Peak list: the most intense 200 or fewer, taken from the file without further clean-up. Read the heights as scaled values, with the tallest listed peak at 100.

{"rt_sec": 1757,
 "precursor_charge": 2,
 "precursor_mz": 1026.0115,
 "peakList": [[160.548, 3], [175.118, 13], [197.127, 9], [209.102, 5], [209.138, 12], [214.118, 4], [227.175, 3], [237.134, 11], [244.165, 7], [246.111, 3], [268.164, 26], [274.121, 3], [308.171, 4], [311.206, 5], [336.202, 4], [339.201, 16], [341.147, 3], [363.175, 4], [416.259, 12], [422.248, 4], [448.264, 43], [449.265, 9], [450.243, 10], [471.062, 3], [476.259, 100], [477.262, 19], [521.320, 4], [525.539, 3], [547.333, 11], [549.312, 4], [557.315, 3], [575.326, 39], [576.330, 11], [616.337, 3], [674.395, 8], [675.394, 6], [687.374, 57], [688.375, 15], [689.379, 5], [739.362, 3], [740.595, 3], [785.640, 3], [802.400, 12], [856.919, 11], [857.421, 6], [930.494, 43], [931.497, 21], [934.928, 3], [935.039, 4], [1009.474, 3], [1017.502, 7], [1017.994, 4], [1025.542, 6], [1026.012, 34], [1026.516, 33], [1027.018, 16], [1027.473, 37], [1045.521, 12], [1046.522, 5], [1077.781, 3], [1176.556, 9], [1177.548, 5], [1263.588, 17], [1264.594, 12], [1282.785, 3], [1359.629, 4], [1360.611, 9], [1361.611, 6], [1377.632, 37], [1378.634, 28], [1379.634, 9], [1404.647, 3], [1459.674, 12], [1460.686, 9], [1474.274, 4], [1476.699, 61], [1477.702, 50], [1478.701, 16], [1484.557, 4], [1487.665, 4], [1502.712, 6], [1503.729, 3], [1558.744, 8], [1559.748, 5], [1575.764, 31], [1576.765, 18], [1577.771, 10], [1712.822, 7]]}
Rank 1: (+26)-LGAAHVVNSMDKDAAEQIR
Posterior probability: 90%
Close rivals: none
PTMs: an acetaldehyde adduct on the N-terminus; Mass error: -8.8 ppm; Explained intensity: 88%; Bond coverage: 15 of 18; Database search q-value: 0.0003; Protein's organism: Flavobacterium johnsoniae; Precursor neutral mass: 2050.008 Da
Peak assignments: 175.118 y1; 197.127 b2; 209.102 internal-AH; 209.138 internal-HV-CO; 214.118 internal-VN; 237.134 internal-HV; 268.164 b3; 308.171 internal-AHV; 311.206 a4; 336.202 internal-HVV; 339.201 b4; 416.259 y3; 448.264 a5; 449.265 a5 isotope; 450.243 internal-HVVN; 476.259 b5; 477.262 b5 isotope; 547.333 a6; 557.315 b6-H2O; 575.326 b6; 576.330 b6 isotope; 616.337 y5; 674.395 b7; 675.394 b7 isotope; 687.374 y6; 688.375 y6 isotope; 689.379 y6 2nd isotope; 802.400 y7; 856.919 y15^2+; 857.421 y15^2+ isotope; 930.494 y8; 931.497 y8 isotope; 1017.502 prec-NH3^2+; 1026.012 prec^2+; 1026.516 prec^2+ isotope; 1027.018 prec^2+ 2nd isotope; 1045.521 y9; 1046.522 y9 isotope; 1176.556 y10; 1263.588 y11; 1264.594 y11 isotope; 1359.629 y12-H2O; 1360.611 y12-NH3; 1361.611 y12-NH3 isotope; 1377.632 y12; 1378.634 y12 isotope; 1379.634 y12 2nd isotope; 1459.674 y13-NH3; 1460.686 y13-NH3 isotope; 1476.699 y13; 1477.702 y13 isotope; 1478.701 y13 2nd isotope; 1558.744 y14-NH3; 1559.748 y14-NH3 isotope; 1575.764 y14; 1576.765 y14 isotope; 1577.771 y14 2nd isotope; 1712.822 y15

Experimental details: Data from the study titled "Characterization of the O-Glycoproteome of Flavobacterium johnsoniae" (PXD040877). Sampled organism(s): Flavobacterium johnsoniae UW101. Conditions of this sample: strain: UW101; material: soluble fraction; extract: SDS-PAGE gel bands, trypsin digest. Enzymatic digestion was performed using trypsin. Mass spectrometer used: Orbitrap Fusion Lumos.